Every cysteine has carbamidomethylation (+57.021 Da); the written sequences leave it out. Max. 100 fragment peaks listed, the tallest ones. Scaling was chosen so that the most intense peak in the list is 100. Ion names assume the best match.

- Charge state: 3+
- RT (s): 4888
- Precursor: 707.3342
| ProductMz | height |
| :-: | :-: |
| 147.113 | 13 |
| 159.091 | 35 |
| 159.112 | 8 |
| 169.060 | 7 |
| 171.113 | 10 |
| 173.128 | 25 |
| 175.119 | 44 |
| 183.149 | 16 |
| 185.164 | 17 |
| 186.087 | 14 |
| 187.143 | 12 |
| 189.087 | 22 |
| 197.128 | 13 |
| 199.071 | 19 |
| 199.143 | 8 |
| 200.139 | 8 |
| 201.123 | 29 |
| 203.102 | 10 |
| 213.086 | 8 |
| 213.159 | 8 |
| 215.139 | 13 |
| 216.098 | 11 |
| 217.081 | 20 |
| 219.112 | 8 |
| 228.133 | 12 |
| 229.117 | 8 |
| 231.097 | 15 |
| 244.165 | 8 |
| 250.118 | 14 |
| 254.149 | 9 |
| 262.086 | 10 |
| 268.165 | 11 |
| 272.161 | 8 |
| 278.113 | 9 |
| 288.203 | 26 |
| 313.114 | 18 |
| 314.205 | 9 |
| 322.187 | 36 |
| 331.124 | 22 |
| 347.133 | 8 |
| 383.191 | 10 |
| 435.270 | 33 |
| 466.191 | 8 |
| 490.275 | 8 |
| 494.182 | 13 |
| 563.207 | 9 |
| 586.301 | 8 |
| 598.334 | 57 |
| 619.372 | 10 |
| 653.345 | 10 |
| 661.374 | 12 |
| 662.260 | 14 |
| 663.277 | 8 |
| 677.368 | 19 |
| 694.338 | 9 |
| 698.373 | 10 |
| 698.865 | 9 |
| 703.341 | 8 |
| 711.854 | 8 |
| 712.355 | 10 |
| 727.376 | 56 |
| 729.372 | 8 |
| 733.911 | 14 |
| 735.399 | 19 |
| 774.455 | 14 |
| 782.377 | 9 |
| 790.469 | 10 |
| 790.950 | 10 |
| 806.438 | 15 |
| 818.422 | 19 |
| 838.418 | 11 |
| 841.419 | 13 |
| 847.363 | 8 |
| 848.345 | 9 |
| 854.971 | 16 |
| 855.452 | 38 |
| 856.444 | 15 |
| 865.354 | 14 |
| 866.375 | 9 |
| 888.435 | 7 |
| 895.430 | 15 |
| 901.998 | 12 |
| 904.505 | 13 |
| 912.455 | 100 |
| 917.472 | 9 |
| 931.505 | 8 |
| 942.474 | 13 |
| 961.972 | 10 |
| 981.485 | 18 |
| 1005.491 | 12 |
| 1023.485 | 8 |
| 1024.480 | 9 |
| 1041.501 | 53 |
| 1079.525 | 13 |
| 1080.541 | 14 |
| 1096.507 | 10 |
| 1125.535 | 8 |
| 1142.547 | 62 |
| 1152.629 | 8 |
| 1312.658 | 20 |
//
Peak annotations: y1+ +R (175.119); y2+ +F (322.187); y3+ +L (435.270); y4+ +Y (598.334); y5+ +E (727.376); y7+ +GQ (912.455); y8+ +E (1041.501); y9+ +T (1142.547); y11+ +GL (1312.658); b2+ +DT (217.081); b3+ +N (331.124); b4+ +Y (494.182); y8-H2O+ (1023.485); y8-NH3+ (1024.480); y12-H2O++ (711.854); b2-H2O+ (199.071); b3-H2O+ (313.114); b5-H2O+ (563.207); b8-H2O+ (847.363); b8-NH3+ (848.345); a2+ (189.087); a4+ (466.191); GL internal (171.113); QG internal (186.087); LT-CO internal (187.143); LT-H2O internal (197.128); VQ-CO internal (200.139); TE-CO internal (203.102); TE-H2O internal (213.086); LT internal (215.139); TN internal (216.098); VQ internal (228.133); TE internal (231.097); NY-CO internal (250.118); GLT-H2O internal (254.149); GLT internal (272.161); NY internal (278.113); y12-H2O++ iso1 (712.355)
Candidate: DTNYSVQGLTEGQEYLFR
Confidence in the match: 99%
Runners-up: none
Modified residues: none; Monoisotopic mass: 2118.9858 Da; Precursor error: -2.4 ppm; Bonds covered: 12 of 17

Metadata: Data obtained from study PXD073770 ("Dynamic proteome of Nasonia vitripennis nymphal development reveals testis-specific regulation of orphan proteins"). The sample was obtained from Nasonia vitripennis. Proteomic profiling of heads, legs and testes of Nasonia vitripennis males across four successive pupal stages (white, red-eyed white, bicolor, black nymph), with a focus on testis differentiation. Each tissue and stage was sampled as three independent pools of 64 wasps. The proteins were cleaved with trypsin. The instrument was Q Exactive HF.